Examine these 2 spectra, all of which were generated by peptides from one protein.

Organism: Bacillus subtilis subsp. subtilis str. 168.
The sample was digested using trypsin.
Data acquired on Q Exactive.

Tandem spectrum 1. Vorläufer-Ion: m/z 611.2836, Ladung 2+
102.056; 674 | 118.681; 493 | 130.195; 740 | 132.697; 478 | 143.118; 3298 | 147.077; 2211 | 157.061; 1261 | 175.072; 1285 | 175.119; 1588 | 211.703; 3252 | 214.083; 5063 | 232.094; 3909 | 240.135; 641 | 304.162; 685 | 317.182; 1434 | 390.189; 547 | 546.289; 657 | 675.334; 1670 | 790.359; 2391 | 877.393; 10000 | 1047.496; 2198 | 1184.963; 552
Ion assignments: 175.119 is y1 +R, 304.162 is y2 +E, 546.289 is y4 +EI, 675.334 is y5 +E, 790.359 is y6 +D, 877.393 is y7 +S, 1047.496 is y9 +GL, 175.072 is b2 +SS, 232.094 is b3 +G, 157.061 is b2-H2O, 214.083 is b3-H2O, 147.077 is a2, 102.056 is imm(E)
Leading candidate: SSGLSDEEIER (99%)

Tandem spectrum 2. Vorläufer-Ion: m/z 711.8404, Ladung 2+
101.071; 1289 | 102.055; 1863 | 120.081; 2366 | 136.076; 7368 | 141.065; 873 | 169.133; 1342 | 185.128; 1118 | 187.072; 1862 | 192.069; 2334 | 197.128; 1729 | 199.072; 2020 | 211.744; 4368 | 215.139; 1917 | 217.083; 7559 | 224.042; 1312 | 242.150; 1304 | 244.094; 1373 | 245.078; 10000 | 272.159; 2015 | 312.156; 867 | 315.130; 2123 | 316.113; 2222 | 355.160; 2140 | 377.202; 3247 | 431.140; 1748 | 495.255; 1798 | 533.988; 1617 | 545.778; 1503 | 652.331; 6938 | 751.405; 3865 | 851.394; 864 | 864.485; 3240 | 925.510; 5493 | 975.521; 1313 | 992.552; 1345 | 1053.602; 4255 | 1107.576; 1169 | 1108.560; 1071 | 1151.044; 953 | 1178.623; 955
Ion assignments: 377.202 is y3 +TEK, 652.331 is y5 +FQ, 751.405 is y6 +V, 864.485 is y7 +L, 992.552 is y8 +Q, 1107.576 is y9 +D, 1178.623 is y10 +A, 245.078 is b2 +N[Deamidated]E, 316.113 is b3 +A, 431.140 is b4 +D, 975.521 is y8-NH3, 545.778 is y9-NH3++, 217.083 is a2, 187.072 is int AD, 242.150 is int QL, 244.094 is int DQ, 315.130 is int ADQ, 101.071 is imm(Q), 102.055 is imm(E), 120.081 is imm(F)
Leading candidate: N[Deamidated]EADQLVFQTEK (98%)

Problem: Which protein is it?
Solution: Chaperone protein DnaK (dnaK, P17820).

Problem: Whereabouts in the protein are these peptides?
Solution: SSGLSDEEIER (474-484), NEADQLVFQTEK (507-518).

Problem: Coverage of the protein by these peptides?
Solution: The protein has 611 residues and they cover 23 of them (4%).